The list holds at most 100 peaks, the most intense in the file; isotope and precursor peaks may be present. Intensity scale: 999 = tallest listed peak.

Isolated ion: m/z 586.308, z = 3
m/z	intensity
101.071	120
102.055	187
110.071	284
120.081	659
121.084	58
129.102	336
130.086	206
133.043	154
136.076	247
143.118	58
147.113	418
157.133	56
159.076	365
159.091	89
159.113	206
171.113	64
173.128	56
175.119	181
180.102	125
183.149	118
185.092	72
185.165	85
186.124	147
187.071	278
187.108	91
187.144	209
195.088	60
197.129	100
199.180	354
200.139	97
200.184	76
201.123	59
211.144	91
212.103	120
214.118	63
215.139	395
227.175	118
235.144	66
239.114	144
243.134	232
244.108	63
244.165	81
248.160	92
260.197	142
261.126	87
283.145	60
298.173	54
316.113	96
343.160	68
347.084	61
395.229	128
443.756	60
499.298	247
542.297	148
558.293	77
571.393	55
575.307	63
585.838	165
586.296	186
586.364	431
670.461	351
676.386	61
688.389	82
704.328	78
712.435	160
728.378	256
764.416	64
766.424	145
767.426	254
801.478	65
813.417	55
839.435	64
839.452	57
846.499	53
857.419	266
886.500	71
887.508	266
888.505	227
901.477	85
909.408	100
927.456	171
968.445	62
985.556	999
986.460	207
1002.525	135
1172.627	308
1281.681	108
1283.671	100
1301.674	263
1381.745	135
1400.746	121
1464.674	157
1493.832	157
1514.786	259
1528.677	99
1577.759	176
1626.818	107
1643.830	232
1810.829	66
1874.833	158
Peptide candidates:
1. IENVEGLTHFDEILK (99%)
Modifications: none
Elemental formula: C79H125N19O26
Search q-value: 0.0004
Neutral mass: 1755.902 Da
Peaks accounted for:
102.055  imm(E)
110.071  imm(H)
120.081  imm(F)
121.084  imm(F) iso1
129.102  y1-H2O
130.086  y1-NH3
147.113  y1
187.144  y3^2
215.139  a2
243.134  b2
260.197  y2
343.160  internal ENV
764.416  y6
813.417  y14-H2O^2
901.477  y7
1002.525  y8
1172.627  y10
1283.671  y11-H2O
1301.674  y11
1400.746  y12
1514.786  y13
1643.830  y14

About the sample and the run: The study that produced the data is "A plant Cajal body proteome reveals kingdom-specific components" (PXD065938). Material from Nicotiana benthamiana was analysed. Experimental condition: material: leaf nuclear fractions and isolated Cajal bodies; extract: fluorescence-activated sorted nuclei and particles, crosslink reversed; method: label-free, Orbitrap Exploris 480, top20 HCD; pooled peak list. Digestion was done with trypsin. Peaks come from MaxQuant's processed lists, in which most multiply charged fragments are given as 1+.